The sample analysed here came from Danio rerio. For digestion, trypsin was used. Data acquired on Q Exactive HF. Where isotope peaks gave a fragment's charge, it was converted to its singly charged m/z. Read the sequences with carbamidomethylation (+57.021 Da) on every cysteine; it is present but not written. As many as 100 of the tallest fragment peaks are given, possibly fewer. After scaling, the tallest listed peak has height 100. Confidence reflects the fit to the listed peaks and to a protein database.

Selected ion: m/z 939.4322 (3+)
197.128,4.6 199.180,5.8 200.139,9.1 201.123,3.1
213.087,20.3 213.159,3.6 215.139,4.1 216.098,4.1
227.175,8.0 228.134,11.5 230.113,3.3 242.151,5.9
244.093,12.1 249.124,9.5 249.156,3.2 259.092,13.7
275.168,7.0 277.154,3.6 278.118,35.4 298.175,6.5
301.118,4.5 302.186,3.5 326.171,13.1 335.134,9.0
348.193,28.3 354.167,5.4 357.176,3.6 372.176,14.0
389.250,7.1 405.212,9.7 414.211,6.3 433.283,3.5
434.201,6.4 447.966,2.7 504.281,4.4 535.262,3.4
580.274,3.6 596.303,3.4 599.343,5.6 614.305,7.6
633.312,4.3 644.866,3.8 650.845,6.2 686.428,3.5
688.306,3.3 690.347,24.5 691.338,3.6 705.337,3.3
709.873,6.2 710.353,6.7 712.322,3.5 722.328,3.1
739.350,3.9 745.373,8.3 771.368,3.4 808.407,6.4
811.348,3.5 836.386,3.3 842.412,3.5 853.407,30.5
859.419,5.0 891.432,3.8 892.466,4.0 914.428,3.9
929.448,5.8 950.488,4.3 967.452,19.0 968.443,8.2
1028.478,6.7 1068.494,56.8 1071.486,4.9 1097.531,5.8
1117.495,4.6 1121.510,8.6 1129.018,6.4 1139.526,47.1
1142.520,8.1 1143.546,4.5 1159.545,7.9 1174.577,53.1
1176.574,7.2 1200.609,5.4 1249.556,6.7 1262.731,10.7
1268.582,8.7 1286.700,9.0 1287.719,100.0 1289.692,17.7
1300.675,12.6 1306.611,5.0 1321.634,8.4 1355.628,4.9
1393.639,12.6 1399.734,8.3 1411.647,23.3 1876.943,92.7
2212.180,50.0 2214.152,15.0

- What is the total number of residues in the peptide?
  24 residues in total.

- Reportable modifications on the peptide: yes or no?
  None.

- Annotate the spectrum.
  b2 = 259.092, int. NYG = 335.134, b3-18 = 354.167, int. LEN = 357.176, b3 = 372.176, y3 = 389.250, y4 = 504.281, b5-18 = 596.303, b5 = 614.305, y5 = 633.312, y6 = 690.347, y7-17 = 836.386, y7 = 853.407, b7 = 914.428, y8 = 967.452, b8 = 1028.478, y9 = 1068.494, y10-18 = 1121.510, y10 = 1139.526, y13-18 = 1393.639, y13 = 1411.647

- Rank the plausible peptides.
  EEILENWNMFVGSQATNYGEDLTR, 99%

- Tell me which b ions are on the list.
  b2, b3, b5, b7 and b8.